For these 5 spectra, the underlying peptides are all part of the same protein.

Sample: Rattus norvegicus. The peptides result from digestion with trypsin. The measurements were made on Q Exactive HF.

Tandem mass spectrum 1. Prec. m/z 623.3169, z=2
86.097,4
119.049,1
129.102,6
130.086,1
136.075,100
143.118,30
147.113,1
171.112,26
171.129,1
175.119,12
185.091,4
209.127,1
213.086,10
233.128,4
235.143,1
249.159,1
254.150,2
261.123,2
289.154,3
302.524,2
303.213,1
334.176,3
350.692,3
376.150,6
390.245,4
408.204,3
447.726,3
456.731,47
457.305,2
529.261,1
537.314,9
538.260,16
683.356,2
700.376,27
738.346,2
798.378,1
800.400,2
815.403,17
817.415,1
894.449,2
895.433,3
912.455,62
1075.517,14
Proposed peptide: AVYPDYFSKR
Est. probability: 99%
Labelled peaks: Imm-Y 136.075, a2 143.118, b2 171.112, y1 175.119, int PD-CO 185.091, int PD 213.086, int YP-CO 233.128, int YP 261.123, y2 303.213, b3 334.176, y5++ 350.692, int YPD 376.150, y3 390.245, y6++ 408.204, y7-H2O++ 447.726, y7++ 456.731, y8-H2O++ 529.261, y4 537.314, y8++ 538.260, y5-NH3 683.356, y5 700.376, int PDYFSK 738.346, y6-NH3 798.378, y6 815.403, y7-H2O 894.449, y7-NH3 895.433, y7 912.455, y8 1075.517

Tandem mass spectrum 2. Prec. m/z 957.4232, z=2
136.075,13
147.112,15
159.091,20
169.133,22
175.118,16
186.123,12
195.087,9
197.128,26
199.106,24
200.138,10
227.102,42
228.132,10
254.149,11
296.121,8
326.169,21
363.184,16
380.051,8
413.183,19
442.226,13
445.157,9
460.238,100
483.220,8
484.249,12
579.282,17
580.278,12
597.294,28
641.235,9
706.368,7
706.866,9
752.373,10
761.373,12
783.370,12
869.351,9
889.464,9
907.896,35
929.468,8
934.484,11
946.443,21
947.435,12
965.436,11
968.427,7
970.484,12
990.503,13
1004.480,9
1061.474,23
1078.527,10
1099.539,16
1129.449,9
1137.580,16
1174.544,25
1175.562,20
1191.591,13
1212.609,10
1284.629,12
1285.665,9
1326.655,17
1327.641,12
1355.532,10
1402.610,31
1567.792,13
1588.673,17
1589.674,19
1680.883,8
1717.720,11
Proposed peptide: VPEWC(nem)LDYWHPSEK
Est. probability: 90%
Labelled peaks: Imm-Y 136.075, y1 147.112, Imm-W 159.091, a2 169.133, b2 197.128, int PE-CO 199.106, int PE 227.102, b3 326.169, y3 363.184, int PEW 413.183, y4-H2O 442.226, y4 460.238, y5-H2O 579.282, y5-NH3 580.278, y5 597.294, int PEWC(nem) 641.235, y6 783.370, int PEWC(nem)LD 869.351, y13++ 907.896, y7 946.443, b7 968.427, y8 1061.474, y9 1174.544, y10 1402.610, y11 1588.673, y11 iso1 1589.674, y12 1717.720

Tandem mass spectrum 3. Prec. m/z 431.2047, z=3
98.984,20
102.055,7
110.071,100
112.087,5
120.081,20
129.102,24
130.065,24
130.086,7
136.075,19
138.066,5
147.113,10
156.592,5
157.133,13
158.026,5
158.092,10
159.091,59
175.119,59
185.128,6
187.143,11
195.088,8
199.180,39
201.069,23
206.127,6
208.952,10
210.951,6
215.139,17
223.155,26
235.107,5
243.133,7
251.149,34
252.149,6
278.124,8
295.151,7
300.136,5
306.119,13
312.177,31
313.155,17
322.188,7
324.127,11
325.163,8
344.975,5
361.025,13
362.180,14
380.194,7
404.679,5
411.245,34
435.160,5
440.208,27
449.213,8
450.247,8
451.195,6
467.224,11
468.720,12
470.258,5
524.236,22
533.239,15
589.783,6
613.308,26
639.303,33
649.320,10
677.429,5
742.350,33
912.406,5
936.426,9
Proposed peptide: HLESWC(nem)VHR
Est. probability: 99%
Labelled peaks: Imm-E 102.055, Imm-H 110.071, Imm-R-NH3 112.087, y2++ 156.592, y1-NH3 158.092, Imm-W 159.091, y1 175.119, y3++ 206.127, int LE-CO 215.139, a2 223.155, int LE 243.133, b2 251.149, y2-NH3 295.151, y2 312.177, b3-H2O 362.180, b3 380.194, y5-NH3++ 404.679, y3 411.245, b4-H2O 449.213, b4 467.224, y4 639.303, y6 912.406

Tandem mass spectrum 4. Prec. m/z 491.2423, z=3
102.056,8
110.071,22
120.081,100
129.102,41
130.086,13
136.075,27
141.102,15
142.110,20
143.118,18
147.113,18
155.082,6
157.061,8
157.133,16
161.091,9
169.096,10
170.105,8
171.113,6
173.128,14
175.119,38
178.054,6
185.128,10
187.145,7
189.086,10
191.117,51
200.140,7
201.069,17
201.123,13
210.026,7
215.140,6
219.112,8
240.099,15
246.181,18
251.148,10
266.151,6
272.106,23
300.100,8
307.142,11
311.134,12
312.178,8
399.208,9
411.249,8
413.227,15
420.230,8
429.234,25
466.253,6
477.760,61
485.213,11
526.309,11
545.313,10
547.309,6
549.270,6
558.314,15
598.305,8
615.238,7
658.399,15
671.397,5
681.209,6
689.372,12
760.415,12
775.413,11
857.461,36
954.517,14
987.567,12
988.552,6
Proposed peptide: AFC(nem)APPAYLTHR
Est. probability: 99%
Labelled peaks: Imm-H 110.071, Imm-F 120.081, Imm-Y 136.075, int AP-CO 141.102, int AP 169.096, y1 175.119, int LT-CO 187.145, a2 191.117, int LT 215.140, b2 219.112, int APP 266.151, int C(nem)A-CO 272.106, int C(nem)A 300.100, y2 312.178, y3 413.227, y7-H2O++ 420.230, y7++ 429.234, y8++ 477.760, y4 526.309, y5 689.372, y6 760.415, y7 857.461, y8 954.517

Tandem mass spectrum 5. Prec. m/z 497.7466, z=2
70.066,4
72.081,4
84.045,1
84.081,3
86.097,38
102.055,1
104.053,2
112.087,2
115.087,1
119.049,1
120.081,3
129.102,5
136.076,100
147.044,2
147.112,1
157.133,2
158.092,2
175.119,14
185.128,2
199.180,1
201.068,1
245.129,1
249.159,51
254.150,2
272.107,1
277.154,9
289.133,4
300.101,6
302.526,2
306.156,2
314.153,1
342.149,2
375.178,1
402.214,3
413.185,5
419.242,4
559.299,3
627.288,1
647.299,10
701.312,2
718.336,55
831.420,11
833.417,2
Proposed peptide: YLAC(nem)LMR
Est. probability: 99%
Labelled peaks: Imm-L/I 86.097, Imm-M 104.053, Imm-R-NH3 112.087, Imm-Y 136.076, int LA-CO 157.133, y1-NH3 158.092, y1 175.119, int LA 185.128, int LM 245.129, a2 249.159, int AC(nem)-CO 272.107, b2 277.154, y2-NH3 289.133, int AC(nem) 300.101, y2 306.156, int C(nem)L-CO 314.153, int C(nem)L 342.149, y3-NH3 402.214, int LAC(nem) 413.185, y3 419.242, y4 647.299, y5-NH3 701.312, y5 718.336, y6 831.420

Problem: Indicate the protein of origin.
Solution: NADH dehydrogenase [ubiquinone] 1 beta subcomplex subunit 9 (Ndufb9, B5DER0).

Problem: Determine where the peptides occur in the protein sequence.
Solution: AFCAPPAYLTHR (2-13), HLESWCVHR (26-34), YLACLMR (39-45), VPEWCLDYWHPSEK (99-112), AVYPDYFSKR (113-122).

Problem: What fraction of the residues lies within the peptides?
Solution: 29% of the protein: 52 of 179 residues.